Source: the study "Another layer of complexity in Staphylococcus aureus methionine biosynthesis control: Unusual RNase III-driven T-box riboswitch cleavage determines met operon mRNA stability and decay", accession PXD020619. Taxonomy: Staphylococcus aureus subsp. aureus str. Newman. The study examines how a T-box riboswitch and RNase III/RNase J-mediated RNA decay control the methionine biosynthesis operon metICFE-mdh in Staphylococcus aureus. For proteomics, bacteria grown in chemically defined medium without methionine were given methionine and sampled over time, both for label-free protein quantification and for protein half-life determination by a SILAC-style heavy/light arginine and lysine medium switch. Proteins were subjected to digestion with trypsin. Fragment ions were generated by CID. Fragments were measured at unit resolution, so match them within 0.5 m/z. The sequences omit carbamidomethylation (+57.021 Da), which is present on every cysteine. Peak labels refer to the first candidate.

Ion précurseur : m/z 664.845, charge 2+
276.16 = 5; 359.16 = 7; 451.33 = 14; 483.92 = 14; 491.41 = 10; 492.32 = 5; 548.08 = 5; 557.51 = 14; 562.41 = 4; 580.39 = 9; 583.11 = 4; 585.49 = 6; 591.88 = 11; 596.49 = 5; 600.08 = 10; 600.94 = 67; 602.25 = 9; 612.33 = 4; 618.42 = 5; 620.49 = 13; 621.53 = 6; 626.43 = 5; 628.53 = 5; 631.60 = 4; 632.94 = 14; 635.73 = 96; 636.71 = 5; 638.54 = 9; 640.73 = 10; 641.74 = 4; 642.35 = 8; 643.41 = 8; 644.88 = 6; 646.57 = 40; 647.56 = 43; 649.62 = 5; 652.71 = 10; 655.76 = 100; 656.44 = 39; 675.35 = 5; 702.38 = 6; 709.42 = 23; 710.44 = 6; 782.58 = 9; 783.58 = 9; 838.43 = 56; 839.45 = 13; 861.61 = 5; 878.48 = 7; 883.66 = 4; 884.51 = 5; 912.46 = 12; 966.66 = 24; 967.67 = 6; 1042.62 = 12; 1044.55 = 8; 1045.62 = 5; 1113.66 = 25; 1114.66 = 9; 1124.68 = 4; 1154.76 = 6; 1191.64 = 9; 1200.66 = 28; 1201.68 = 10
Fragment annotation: 451.33 -> y3; 580.39 -> y4; 709.42 -> y5; 838.43 -> y6; 966.66 -> y7; 483.92 -> y7²⁺; 1113.66 -> y8; 557.51 -> y8²⁺; 1200.66 -> y9; 600.94 -> y9²⁺; 491.41 -> b4; 620.49 -> b5; 878.48 -> b7; 1154.76 -> b9; 562.41 -> y4-H2O; 591.88 -> y9-H2O²⁺; 861.61 -> b7-NH3; 655.76 -> p-H2O²⁺; 621.53 -> b5 isotope; 710.44 -> y5 isotope; 839.45 -> y6 isotope; 967.67 -> y7 isotope; 1114.66 -> y8 isotope; 1201.68 -> y9 isotope
ID: KSFKEEEIYR
Probability: 0.99
Calculated mass: 1327.6772 Da
Bond coverage: 8 of 9
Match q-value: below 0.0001
Source protein: Glucose-6-phosphate 1-dehydrogenase (zwf, A0A0H3KGM7)
Location: 170-179
Organism: Staphylococcus aureus
Precursor neutral mass: 1327.675 Da
Residues whose order the peaks leave open: I8-Y9